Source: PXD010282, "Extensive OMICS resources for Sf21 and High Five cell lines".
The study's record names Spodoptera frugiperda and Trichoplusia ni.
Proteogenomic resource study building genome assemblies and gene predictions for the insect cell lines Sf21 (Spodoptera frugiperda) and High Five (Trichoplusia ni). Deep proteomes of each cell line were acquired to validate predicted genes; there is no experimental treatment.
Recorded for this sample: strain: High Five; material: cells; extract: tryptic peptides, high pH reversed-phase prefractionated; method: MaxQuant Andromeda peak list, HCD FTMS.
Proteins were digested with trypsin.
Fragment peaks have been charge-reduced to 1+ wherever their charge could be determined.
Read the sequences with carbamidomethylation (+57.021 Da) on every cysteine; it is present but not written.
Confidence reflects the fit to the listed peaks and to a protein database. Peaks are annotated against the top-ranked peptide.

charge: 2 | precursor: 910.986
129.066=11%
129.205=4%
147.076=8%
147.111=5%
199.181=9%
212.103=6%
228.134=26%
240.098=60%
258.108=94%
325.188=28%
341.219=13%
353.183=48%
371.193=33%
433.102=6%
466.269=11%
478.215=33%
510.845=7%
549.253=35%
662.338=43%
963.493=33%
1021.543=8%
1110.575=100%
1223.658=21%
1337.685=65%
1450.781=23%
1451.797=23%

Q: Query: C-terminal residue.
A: Lysine, K.

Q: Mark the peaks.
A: 147.111 [y_1]; 478.215 [y_4]; 549.253 [y_5]; 662.338 [y_6]; 963.493 [y_9]; 1110.575 [y_10]; 1223.658 [y_11]; 1337.685 [y_12]; 1450.781 [y_13]; 258.108 [b_2]; 371.193 [b_3]; 240.098 [b_2-H2O]; 353.183 [b_3-H2O]; 466.269 [b_4-H2O]; 228.134 [IN internal]; 341.219 [IIN internal]; 1451.797 [y_13 isotope]

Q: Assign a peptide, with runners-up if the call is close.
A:
1) EQIINIFTTVLASEDK: 99%

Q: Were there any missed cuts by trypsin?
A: No.

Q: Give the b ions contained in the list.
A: b2 and b3.

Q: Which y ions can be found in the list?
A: y1, y4, y5, y6, y9, y10, y11, y12 and y13.